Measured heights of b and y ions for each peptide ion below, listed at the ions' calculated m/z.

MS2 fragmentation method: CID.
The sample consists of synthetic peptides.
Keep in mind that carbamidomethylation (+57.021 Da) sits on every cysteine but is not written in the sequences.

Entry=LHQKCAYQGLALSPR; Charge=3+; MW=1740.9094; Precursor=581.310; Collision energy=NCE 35
Product m/z	Rel. Int.	Annotation
175.119	1	y1
180.106	1	y3++
190.108	1	b3++
236.648	1	y4++
251.150	30	b2
254.156	1	b4++
272.166	5	y5++
272.172	5	y2
334.171	1	b5++
357.219	1	y7++
359.204	25	y3
369.689	3	b6++
379.209	8	b3
421.248	2	y8++
451.221	10	b7++
472.288	43	y4
502.780	3	y9++
507.304	9	b4
515.250	30	b8++
538.298	5	y10++
543.325	100	y5
543.761	100	b9++
600.303	33	b10++
618.314	4	y11++
635.822	39	b11++
656.409	14	y6
667.334	1	b5
682.361	13	y12++
692.364	21	b12++
713.430	63	y7
735.880	9	b13++
738.372	27	b6
746.390	71	y13++
784.406	1	b14++
814.920	2	y14++
841.489	15	y8
901.435	9	b7
1004.552	2	y9
1029.493	1	b8
1075.589	1	y10
1086.515	1	b9
1235.620	1	y11
1270.636	1	b11

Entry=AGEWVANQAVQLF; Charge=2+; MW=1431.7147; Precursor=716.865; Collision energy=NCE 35
Product m/z	Rel. Int.	Annotation
258.108	2	b3
279.170	23	y2
407.229	43	y3
444.188	11	b4
506.297	17	y4
543.256	37	b5
614.293	42	b6
705.393	12	y6
728.336	7	b7
819.436	37	y7
856.395	15	b8
890.473	50	y8
927.432	17	b9
989.541	15	y9
1026.500	95	b10
1154.559	100	b11
1175.621	3	y10
1267.643	10	b12
1304.663	1	y11

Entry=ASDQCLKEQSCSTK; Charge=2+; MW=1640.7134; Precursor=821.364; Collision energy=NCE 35
Product m/z	Rel. Int.	Annotation
248.160	4	y2
274.103	4	b3
335.193	13	y3
402.162	10	b4
402.189	10	b7++
420.182	1	y7++
466.711	1	b8++
484.229	3	y8++
495.223	19	y4
530.740	1	b9++
540.771	1	y9++
562.193	13	b5
574.256	3	b10++
582.255	52	y5
620.787	8	y10++
654.271	1	b11++
675.277	60	b6
684.816	53	y11++
697.787	1	b12++
710.314	46	y6
742.329	50	y12++
748.311	5	b13++
785.845	18	y13++
803.372	55	b7
839.356	100	y7
932.414	27	b8
967.451	89	y8
1060.473	27	b9
1080.535	46	y9
1147.505	7	b10
1240.566	31	y10
1307.536	9	b11
1368.625	2	y11
1394.568	7	b12
1483.652	2	y12
1495.615	7	b13
1570.684	1	y13

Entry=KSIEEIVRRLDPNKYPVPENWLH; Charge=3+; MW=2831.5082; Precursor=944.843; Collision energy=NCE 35
Product m/z	Rel. Int.	Annotation
269.161	1	y2
285.145	1	y4++
294.155	1	b5++
329.218	1	b3
349.666	1	y5++
398.193	1	y6++
400.232	1	b7++
455.240	1	y3
458.261	1	b4
478.282	1	b8++
556.333	1	b9++
569.283	2	y4
587.304	1	b5
641.833	1	y10++
670.388	100	b11++
698.326	1	y5
700.388	1	b6
747.380	1	y12++
775.936	1	b13++
795.378	5	y6
799.456	1	b7
861.436	1	y14++
894.447	1	y7
921.515	4	b15++
939.487	1	y15++
955.557	1	b8
970.042	1	b16++
991.500	3	y8
1017.537	1	y16++
1019.576	6	b17++
1067.071	1	y17++
1068.102	1	b18++
1111.658	1	b9
1123.613	1	y18++
1132.624	6	b19++
1154.563	2	y9
1189.645	3	b20++
1224.742	1	b10
1252.656	1	y20++
1282.658	9	y10
1282.685	9	b21++
1309.198	1	y21++
1339.227	24	b22++
1339.769	39	b11
1352.714	1	y22++
1396.701	1	y11
1436.822	1	b12
1493.754	20	y12
1550.865	1	b13
1608.781	1	y13
1678.960	1	b14
1842.023	1	b15
1877.966	1	y15

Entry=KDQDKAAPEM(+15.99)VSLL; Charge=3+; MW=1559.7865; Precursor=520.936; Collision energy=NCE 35
Product m/z	Rel. Int.	Annotation
244.111	1	b4++
244.129	1	b2
245.186	2	y2
308.158	1	b5++
332.218	1	y3
343.677	1	b6++
372.188	1	b3
379.196	1	b7++
427.722	1	b8++
431.286	1	y4
487.215	1	b4
492.243	1	b9++
537.797	1	y10++
565.761	1	b10++
578.322	1	y5
615.295	6	b11++
615.310	6	b5
658.811	15	b12++
707.364	2	y6
715.353	100	b13++
757.384	1	b7
804.417	1	y7
854.437	1	b8
875.454	1	y8
1130.515	1	b10

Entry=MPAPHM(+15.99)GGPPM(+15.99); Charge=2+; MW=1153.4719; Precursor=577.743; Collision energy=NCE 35
Product m/z	Rel. Int.	Annotation
166.053	3	y1
229.101	8	b2
263.106	39	y2
300.138	44	b3
341.146	1	b6++
360.159	80	y3
369.657	1	b7++
379.652	1	y7++
397.190	3	b4
398.167	3	b8++
417.180	11	y4
428.178	10	y8++
446.694	25	b9++
463.697	53	y9++
474.202	17	y5
495.220	40	b10++
512.223	100	y10++
534.249	28	b5
621.237	22	y6
681.285	24	b6
738.306	8	b7
758.296	8	y7
795.328	64	b8
855.349	66	y8
892.380	33	b9
926.386	26	y9
989.433	7	b10
1023.439	17	y10

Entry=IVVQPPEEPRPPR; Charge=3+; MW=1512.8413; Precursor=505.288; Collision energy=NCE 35
Product m/z	Rel. Int.	Annotation
175.119	1	y1
185.116	7	y3++
213.160	12	b2
263.166	1	y4++
272.172	1	y2
312.228	9	b3
369.224	1	y3
376.214	2	y6++
440.287	10	b4
489.262	2	y8++
525.326	1	y4
537.788	100	y9++
573.319	1	b10++
601.817	16	y10++
622.378	1	y5
634.392	3	b6
651.352	46	y11++
670.372	1	b12++
700.886	8	y12++
751.421	1	y6
763.435	1	b7
880.464	1	y7
892.477	1	b8
1074.569	1	y9

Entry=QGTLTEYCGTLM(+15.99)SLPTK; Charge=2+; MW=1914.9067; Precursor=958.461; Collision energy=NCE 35
Product m/z	Rel. Int.	Annotation
287.135	2	b3
345.213	100	y3
400.219	4	b4
458.297	15	y4
482.263	1	y9++
501.267	4	b5
545.329	28	y5
562.278	1	y10++
630.309	9	b6
643.810	4	y11++
692.365	32	y6
708.331	3	y12++
758.855	16	y13++
793.373	11	b7
805.449	27	y7
815.397	7	y14++
865.921	4	y15++
894.431	5	y16++
906.496	16	y8
953.403	1	b8
963.518	5	y9
1010.425	2	b9
1111.472	3	b10
1123.549	88	y10
1224.557	6	b11
1286.612	91	y11
1371.592	8	b12
1415.655	47	y12
1458.624	4	b13
1516.702	35	y13
1571.708	38	b14
1629.786	7	y14
1668.761	1	b15
1730.834	2	y15
1769.808	3	b16
1787.855	1	y16

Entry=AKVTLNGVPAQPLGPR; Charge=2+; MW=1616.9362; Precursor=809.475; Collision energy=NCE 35
Product m/z	Rel. Int.	Annotation
272.172	1	y2
299.208	1	b3
329.193	1	y3
392.240	1	b8++
400.255	1	b4
418.243	1	y8++
442.277	1	y4
476.285	1	b10++
496.288	1	y10++
513.340	4	b5
539.330	13	y5
540.314	3	b11++
553.309	1	y11++
627.382	2	b6
645.382	1	b13++
660.375	1	y13++
667.389	6	y6
684.404	2	b7
709.909	1	y14++
722.420	1	b15++
738.426	3	y7
773.957	1	y15++
783.472	23	b8
835.478	100	y8
880.525	1	b9
934.547	6	y9
951.562	1	b10
991.568	19	y10
1079.621	7	b11
1105.611	22	y11
1176.674	1	b12
1218.695	5	y12
1289.758	2	b13
1319.743	7	y13
1346.779	1	b14
1418.811	2	y14
1443.832	1	b15